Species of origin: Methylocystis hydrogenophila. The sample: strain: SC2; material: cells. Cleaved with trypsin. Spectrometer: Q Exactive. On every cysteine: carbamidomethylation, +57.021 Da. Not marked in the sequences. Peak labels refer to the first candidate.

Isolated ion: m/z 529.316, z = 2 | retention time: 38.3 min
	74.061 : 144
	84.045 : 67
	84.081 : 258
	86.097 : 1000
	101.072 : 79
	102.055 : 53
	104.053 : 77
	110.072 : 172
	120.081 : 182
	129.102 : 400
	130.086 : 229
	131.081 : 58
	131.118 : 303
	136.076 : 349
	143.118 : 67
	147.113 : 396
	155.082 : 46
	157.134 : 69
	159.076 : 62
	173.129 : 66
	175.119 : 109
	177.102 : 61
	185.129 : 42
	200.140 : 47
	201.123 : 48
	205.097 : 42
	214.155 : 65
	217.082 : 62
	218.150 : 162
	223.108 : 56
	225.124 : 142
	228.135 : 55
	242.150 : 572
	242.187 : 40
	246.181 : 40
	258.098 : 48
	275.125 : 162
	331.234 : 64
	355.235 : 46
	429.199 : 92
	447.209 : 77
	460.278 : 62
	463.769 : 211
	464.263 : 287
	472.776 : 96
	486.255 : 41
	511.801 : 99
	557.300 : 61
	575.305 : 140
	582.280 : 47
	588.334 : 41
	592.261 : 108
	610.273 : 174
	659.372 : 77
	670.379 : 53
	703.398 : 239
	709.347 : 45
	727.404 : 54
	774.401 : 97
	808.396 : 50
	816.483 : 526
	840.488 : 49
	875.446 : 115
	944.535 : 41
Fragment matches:
- y(1), 147.113
- y(2), 218.150
- y(3), 331.234
- y(4), 460.278
- y(5), 575.305
- y(6), 703.398
- y(7), 816.483
- y(8), 944.535
- y(8)^2, 472.776
- b(2), 242.150
- b(3), 355.235
- b(6), 727.404
- b(7), 840.488
- y(1)-18, 129.102
- y(1)-17, 130.086
- y(2)-18, 200.140
- y(2)-17, 201.123
- y(8)-18^2, 463.769
- y(8)-17^2, 464.263
- b(2)-17, 225.124
- a(2), 214.155
- internal LA-28, 157.134
- internal LA, 185.129
- internal IK, 242.187
- internal DELA, 429.199
- internal IKDE, 486.255
- E-18 immonium, 84.045
- K-17 immonium, 84.081
- L/I immonium, 86.097
- Q immonium, 101.072
- E immonium, 102.055
Peptide: LQIKDELAK (confident, 99%)
Calculated mass: 1056.6179 Da
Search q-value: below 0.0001
Protein: DUF465 domain-containing protein (F7D13_03275, A0ABX6EE65)
Residues: 43-51